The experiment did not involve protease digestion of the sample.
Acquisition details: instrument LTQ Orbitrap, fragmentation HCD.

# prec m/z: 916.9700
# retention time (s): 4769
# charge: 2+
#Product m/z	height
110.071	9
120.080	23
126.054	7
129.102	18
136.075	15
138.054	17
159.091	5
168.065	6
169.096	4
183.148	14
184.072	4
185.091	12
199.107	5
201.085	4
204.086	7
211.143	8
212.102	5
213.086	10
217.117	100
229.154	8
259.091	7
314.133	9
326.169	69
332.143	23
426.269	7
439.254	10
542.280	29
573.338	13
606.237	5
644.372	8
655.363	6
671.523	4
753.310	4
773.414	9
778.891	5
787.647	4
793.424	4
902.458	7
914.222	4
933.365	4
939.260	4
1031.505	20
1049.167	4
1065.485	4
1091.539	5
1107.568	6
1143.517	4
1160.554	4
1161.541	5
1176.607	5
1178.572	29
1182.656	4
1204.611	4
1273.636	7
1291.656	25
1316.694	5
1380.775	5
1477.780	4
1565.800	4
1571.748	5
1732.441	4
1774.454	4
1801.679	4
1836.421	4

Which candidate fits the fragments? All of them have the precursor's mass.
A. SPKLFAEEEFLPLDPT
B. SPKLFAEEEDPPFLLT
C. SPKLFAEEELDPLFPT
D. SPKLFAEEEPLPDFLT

SPKLFAEEEFLPLDPT (A). Matched b and y ions: 13 for A, 7 for B, 8 for C and 7 for D.

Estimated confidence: 0.99
Peak identities: 120.080 (immonium F) | 183.148 (int(LP-CO)) | 185.091 (b2+) | 199.107 (y2-H2O+) | 201.085 (int(AE)) | 211.143 (int(LP)) | 213.086 (int(DP)) | 217.117 (y2+) | 259.091 (int(EE)) | 314.133 (y3-H2O+) | 326.169 (int(PLD)) | 332.143 (y3+) | 426.269 (b4+) | 439.254 (int(LPLD)) | 542.280 (y5+) | 573.338 (b5+) | 644.372 (b6+) | 655.363 (y6+) | 773.414 (b7+) | 902.458 (b8+) | 1031.505 (b9+) | 1160.554 (b10-H2O+) | 1161.541 (b10-NH3+) | 1178.572 (b10+) | 1273.636 (b11-H2O+) | 1291.656 (b11+)